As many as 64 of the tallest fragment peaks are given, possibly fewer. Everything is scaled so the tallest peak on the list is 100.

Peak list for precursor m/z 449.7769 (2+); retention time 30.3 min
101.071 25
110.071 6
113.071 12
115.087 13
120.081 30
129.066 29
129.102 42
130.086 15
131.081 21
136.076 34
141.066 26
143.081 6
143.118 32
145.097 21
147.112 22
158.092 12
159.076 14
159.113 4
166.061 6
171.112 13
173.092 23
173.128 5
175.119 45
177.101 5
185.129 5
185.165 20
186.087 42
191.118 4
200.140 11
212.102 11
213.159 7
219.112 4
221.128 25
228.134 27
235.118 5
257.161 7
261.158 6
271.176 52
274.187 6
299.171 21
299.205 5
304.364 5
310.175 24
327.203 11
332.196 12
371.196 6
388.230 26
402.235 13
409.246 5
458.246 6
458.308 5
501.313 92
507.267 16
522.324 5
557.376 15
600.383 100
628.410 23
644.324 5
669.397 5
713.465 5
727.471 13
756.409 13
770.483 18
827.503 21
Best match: AGGLVLNVR [firm, 99%]
Modifications: none
Elemental formula: C39H71N13O11
Cleavages seen: 8 of 8
Protein: PPM-type phosphatase domain-containing protein (PCOR1329_LOCUS70767, A0ABN9WUQ2)
Neutral mass: 897.539 Da
Residues the ladder does not order: none
Fragment annotation: 101.071 (a2); 129.066 (b2); 158.092 (a3); 175.119 (y1); 186.087 (b3); 228.134 (internal GGL); 257.161 (y2-NH3); 271.176 (a4); 274.187 (y2); 299.171 (b4); 327.203 (internal VLN); 388.230 (y3); 501.313 (y4); 600.383 (y5); 713.465 (y6); 770.483 (y7); 827.503 (y8)

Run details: Sample source (organism): Prorocentrum donghaiense. Sample conditions: material: cells (field phytoplankton); setting: coastal sea, dinoflagellate bloom area; extract: tryptic peptides, high-pH reversed-phase fraction. Digestion: trypsin. Instrument: Q Exactive HF, HCD.